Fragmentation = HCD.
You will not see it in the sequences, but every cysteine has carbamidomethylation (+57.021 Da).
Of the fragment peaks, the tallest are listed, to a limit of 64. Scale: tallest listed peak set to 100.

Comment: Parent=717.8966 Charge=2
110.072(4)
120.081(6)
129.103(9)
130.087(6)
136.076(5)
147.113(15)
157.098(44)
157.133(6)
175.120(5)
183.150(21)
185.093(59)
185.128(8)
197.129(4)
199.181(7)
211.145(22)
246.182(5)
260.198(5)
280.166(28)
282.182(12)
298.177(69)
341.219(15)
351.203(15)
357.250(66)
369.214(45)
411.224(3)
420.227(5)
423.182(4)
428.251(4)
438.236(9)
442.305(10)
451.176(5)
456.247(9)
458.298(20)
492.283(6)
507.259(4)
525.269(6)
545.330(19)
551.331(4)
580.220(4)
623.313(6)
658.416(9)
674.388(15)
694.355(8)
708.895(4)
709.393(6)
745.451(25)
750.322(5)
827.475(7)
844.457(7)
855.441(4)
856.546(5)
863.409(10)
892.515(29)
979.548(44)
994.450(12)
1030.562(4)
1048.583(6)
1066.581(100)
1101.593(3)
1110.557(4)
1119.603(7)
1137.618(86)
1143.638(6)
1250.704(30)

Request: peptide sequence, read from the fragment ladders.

The precursor ion (m/z 717.8966, charge 2+) has a neutral mass of 1433.779 Da.

y ladder, starting at 19.018 for water plus a proton, read from the C-terminus:
y1 147.113: +128.095 = K
y2 260.198: +113.085 = L/I
y3 357.250: +97.052 = P
y4 458.298: +101.048 = T
y5 545.330: +87.032 = S
y6 658.416: +113.086 = L/I
y7 745.451: +87.035 = S
y8 892.515: +147.064 = F
y9 979.548: +87.033 = S
y10 1066.581: +87.033 = S
y11 1137.618: +71.037 = A
y12 1250.704: +113.086 = L/I
Mass difference, last y ion to MH+: 184.08 = possibly P + S

With a proton (1.007) as the starting point, the b ladder from the N-terminus reads:
b2 185.093: +184.086 = possibly P + S
b3 298.177: +113.084 = L/I
b4 369.214: +71.037 = A
b5 456.247: +87.033 = S

Together the steps give {184.086}LASSFSLSTPLK, with each open stretch written as its mass. Each L may be isoleucine.

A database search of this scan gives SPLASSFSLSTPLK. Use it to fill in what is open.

184.086 = SP (calculated 184.085)
The peptide's calculated mass is 1433.777 Da.

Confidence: firm, 99%
Explained peaks: 147.113 = y1; 260.198 = y2; 357.250 = y3; 458.298 = y4; 545.330 = y5; 658.416 = y6; 745.451 = y7; 892.515 = y8; 979.548 = y9; 1066.581 = y10; 1137.618 = y11; 1250.704 = y12; 674.388 = y13²⁺; 185.093 = b2; 298.177 = b3; 369.214 = b4; 456.247 = b5; 129.103 = y1-H2O; 130.087 = y1-NH3; 1119.603 = y11-H2O; 280.166 = b3-H2O; 351.203 = b4-H2O; 438.236 = b5-H2O; 525.269 = b6-H2O; 157.098 = a2; 341.219 = a4; 428.251 = a5; 708.895 = prec-H2O²⁺; 157.133 = int(LA-CO); 183.150 = int(PL-CO); 185.128 = int(LA); 211.145 = int(PL); 282.182 = int(PLA); 120.081 = F immonium; 709.393 = prec-H2O²⁺ M+1